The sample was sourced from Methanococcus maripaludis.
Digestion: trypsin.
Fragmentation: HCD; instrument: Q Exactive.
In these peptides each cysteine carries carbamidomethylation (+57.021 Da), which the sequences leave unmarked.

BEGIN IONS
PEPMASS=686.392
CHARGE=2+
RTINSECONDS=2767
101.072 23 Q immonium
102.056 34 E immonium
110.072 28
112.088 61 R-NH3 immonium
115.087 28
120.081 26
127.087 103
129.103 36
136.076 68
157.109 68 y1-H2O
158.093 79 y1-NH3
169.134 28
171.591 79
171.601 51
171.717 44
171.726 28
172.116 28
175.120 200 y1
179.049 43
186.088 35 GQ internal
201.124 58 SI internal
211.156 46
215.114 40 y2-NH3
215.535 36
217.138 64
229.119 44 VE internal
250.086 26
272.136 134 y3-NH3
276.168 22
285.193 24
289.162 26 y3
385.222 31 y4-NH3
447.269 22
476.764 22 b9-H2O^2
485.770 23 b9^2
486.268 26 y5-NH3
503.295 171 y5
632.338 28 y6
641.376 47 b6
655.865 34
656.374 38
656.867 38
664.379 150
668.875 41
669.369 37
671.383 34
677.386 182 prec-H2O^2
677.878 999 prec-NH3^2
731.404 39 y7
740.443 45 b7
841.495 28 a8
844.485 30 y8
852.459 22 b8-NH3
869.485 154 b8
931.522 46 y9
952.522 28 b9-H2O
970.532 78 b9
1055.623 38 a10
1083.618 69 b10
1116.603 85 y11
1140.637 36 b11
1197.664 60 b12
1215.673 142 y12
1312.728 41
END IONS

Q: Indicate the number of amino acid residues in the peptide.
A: 13 residues in total.

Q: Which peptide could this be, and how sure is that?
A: {"RVGQSIVETIGGR": "99%"}